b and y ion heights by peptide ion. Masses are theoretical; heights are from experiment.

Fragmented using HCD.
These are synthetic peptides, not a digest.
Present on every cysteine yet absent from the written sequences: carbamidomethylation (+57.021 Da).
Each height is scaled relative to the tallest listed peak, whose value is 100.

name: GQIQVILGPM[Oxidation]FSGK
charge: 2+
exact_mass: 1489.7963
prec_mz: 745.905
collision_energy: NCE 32
m/z | height | assignment
----- | ----- | -----
147.113 | 2 | y1
186.087 | 99 | b2
204.134 | 5 | y2
291.166 | 11 | y3
299.171 | 33 | b3
426.718 | 3 | y8++
427.230 | 13 | b4
438.235 | 10 | y4
526.298 | 21 | b5
585.270 | 2 | y5
639.382 | 13 | b6
682.323 | 29 | y6
739.344 | 100 | y7
752.466 | 5 | b7
809.488 | 2 | b8
852.428 | 58 | y8
965.512 | 54 | y9
1064.581 | 35 | y10
1192.639 | 14 | y11
1305.724 | 4 | y12
//

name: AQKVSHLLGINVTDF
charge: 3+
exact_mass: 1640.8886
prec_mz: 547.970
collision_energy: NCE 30
m/z | height | assignment
----- | ----- | -----
110.071 | 6 | imm. H
166.086 | 100 | y1
200.103 | 14 | b2
281.113 | 45 | y2
326.182 | 1 | b6++
382.161 | 4 | y3
382.724 | 3 | b7++
427.266 | 4 | b4
439.266 | 3 | b8++
467.777 | 14 | b9++
514.298 | 3 | b5
524.319 | 18 | b10++
581.341 | 81 | b11++
630.875 | 20 | b12++
651.357 | 4 | b6
681.399 | 7 | b13++
738.912 | 12 | b14++
764.441 | 6 | b7
877.525 | 9 | b8
934.547 | 4 | b9
1047.631 | 7 | b10
1161.674 | 5 | b11
//

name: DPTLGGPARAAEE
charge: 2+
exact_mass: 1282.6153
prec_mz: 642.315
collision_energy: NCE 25
m/z | height | assignment
----- | ----- | -----
148.060 | 6 | y1
213.087 | 8 | b2
277.103 | 6 | y2
314.135 | 36 | b3
348.140 | 2 | y3
419.177 | 2 | y4
427.219 | 15 | b4
468.749 | 3 | b10++
484.240 | 15 | b5
485.751 | 2 | y10++
504.267 | 5 | b11++
536.275 | 4 | y11++
541.262 | 10 | b6
568.788 | 17 | b12++
575.278 | 3 | y5
584.801 | 8 | y12++
709.352 | 1 | b8
743.368 | 16 | y7
800.390 | 23 | y8
857.411 | 100 | y9
865.453 | 3 | b9
936.490 | 2 | b10
970.495 | 19 | y10
1007.527 | 8 | b11
1071.543 | 7 | y11
1136.569 | 3 | b12
//

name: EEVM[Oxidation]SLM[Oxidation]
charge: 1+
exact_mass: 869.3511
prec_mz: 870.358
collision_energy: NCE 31
m/z | height | assignment
----- | ----- | -----
166.053 | 100 | y1
259.092 | 32 | b2
279.137 | 43 | y2
358.161 | 44 | b3
366.169 | 30 | y3
505.196 | 19 | b4
513.205 | 48 | y4
592.228 | 17 | b5
612.273 | 15 | y5
//

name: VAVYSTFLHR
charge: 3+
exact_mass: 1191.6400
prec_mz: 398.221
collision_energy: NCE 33
m/z | height | assignment
----- | ----- | -----
156.593 | 2 | y2++
171.113 | 94 | b2
175.119 | 69 | y1
213.135 | 2 | y3++
270.181 | 6 | b3
286.669 | 10 | y4++
312.178 | 47 | y2
337.193 | 13 | y5++
380.709 | 14 | y6++
425.262 | 51 | y3
462.240 | 11 | y7++
572.330 | 44 | y4
673.378 | 42 | y5
760.410 | 100 | y6
923.473 | 52 | y7
//

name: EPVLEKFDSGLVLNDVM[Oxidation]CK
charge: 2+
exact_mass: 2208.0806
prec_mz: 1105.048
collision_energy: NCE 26
m/z | height | assignment
----- | ----- | -----
307.143 | 32 | y2
326.171 | 13 | b3
439.255 | 23 | b4
454.179 | 39 | y3
553.247 | 35 | y4
568.298 | 26 | b5
668.274 | 26 | y5
696.393 | 16 | b6
782.317 | 45 | y6
821.402 | 32 | y14++
843.461 | 32 | b7
885.924 | 26 | y15++
895.401 | 71 | y7
942.466 | 45 | y16++
958.488 | 39 | b8
992.000 | 26 | y17++
994.470 | 39 | y8
1040.526 | 100 | y18++
1045.520 | 19 | b9
1102.542 | 6 | b10
1107.554 | 13 | y9
1164.575 | 26 | y10
1215.626 | 26 | b11
1251.607 | 68 | y11
1314.694 | 39 | b12
1366.634 | 55 | y12
1427.778 | 19 | b13
1513.703 | 97 | y13
1541.821 | 10 | b14
1641.797 | 32 | y14
1656.848 | 26 | b15
1755.916 | 13 | b16
1770.840 | 26 | y15
1883.924 | 13 | y16
//

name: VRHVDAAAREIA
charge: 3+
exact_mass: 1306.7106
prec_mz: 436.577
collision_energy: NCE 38
m/z | height | assignment
----- | ----- | -----
197.121 | 22 | b3++
203.139 | 2 | y2
246.656 | 5 | b4++
256.177 | 46 | b2
304.169 | 95 | b5++
339.688 | 12 | b6++
375.206 | 6 | b7++
393.236 | 100 | b3
488.283 | 9 | y4
488.775 | 11 | b9++
492.304 | 6 | b4
553.297 | 8 | b10++
559.320 | 35 | y5
604.828 | 2 | y11++
607.331 | 24 | b5
630.357 | 34 | y6
678.368 | 5 | b6
701.394 | 33 | y7
749.405 | 2 | b7
816.421 | 21 | y8
820.442 | 1 | b8
915.489 | 2 | y9
//

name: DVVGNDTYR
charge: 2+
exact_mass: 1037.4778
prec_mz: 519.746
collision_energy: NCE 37
m/z | height | assignment
----- | ----- | -----
175.119 | 16 | y1
215.103 | 47 | b2
314.171 | 1 | b3
338.182 | 5 | y2
439.230 | 30 | y3
554.257 | 8 | y4
668.300 | 17 | y5
725.321 | 100 | y6
824.390 | 69 | y7
//

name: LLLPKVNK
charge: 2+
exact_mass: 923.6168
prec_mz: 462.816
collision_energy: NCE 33
m/z | height | assignment
----- | ----- | -----
147.113 | 8 | y1
227.175 | 68 | b2
261.156 | 17 | y2
293.190 | 14 | y5++
340.259 | 2 | b3
349.732 | 14 | y6++
360.224 | 20 | y3
406.274 | 4 | y7++
488.319 | 11 | y4
585.372 | 100 | y5
698.456 | 44 | y6
811.540 | 10 | y7
//

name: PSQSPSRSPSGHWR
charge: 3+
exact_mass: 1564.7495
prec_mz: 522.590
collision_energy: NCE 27
m/z | height | assignment
----- | ----- | -----
175.119 | 4 | y1
185.092 | 14 | b2
313.151 | 4 | b3
400.183 | 6 | b4
535.268 | 1 | y9++
583.794 | 38 | y10++
627.310 | 54 | y11++
642.311 | 1 | y5
691.340 | 63 | y12++
696.326 | 1 | b13++
734.856 | 100 | y13++
739.363 | 3 | y6
//

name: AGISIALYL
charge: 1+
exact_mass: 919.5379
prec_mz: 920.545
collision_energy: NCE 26
m/z | height | assignment
----- | ----- | -----
295.165 | 20 | y2
329.182 | 21 | b4
442.266 | 22 | b5
513.303 | 100 | b6
626.387 | 50 | b7
789.451 | 29 | b8
//

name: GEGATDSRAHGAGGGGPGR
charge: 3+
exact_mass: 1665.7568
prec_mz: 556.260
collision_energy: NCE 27
m/z | height | assignment
----- | ----- | -----
187.071 | 18 | b2
244.093 | 13 | b3
315.130 | 5 | b4
411.702 | 5 | y10++
416.178 | 2 | b5
443.236 | 2 | y5
491.720 | 15 | b10++
500.258 | 5 | y6
520.231 | 10 | b11++
525.271 | 2 | y12++
555.750 | 14 | b12++
557.279 | 18 | y7
568.787 | 30 | y13++
584.260 | 4 | b13++
612.771 | 1 | b14++
626.300 | 26 | y14++
628.316 | 7 | y8
669.793 | 1 | b16++
676.824 | 64 | y15++
685.338 | 21 | y9
712.343 | 15 | y16++
740.854 | 100 | y17++
845.375 | 3 | b9
//

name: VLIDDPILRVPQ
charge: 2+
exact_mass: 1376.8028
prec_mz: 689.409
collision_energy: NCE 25
m/z | height | assignment
----- | ----- | -----
213.160 | 59 | b2
244.129 | 100 | y2
326.244 | 8 | b3
343.198 | 18 | y3
441.271 | 12 | b4
499.299 | 30 | y4
556.298 | 17 | b5
583.332 | 16 | y10++
612.383 | 11 | y5
822.520 | 72 | y7
937.547 | 19 | y8
1035.620 | 14 | b9
1052.573 | 44 | y9
1134.688 | 54 | b10
1165.658 | 24 | y10
//

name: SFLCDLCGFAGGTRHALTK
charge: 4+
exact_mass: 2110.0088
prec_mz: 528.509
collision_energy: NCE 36
m/z | height | assignment
----- | ----- | -----
147.113 | 45 | y1
235.108 | 78 | b2
248.160 | 45 | y2
337.861 | 5 | y10+++
348.192 | 34 | b3
361.245 | 10 | y3
432.282 | 9 | y4
442.259 | 7 | y8++
470.770 | 62 | y9++
506.288 | 100 | y10++
508.222 | 23 | b4
579.823 | 31 | y11++
608.333 | 97 | y12++
623.249 | 47 | b5
688.349 | 58 | y13++
744.891 | 5 | y14++
802.404 | 6 | y15++
882.419 | 8 | y16++
940.532 | 48 | y9
1011.569 | 37 | y10
//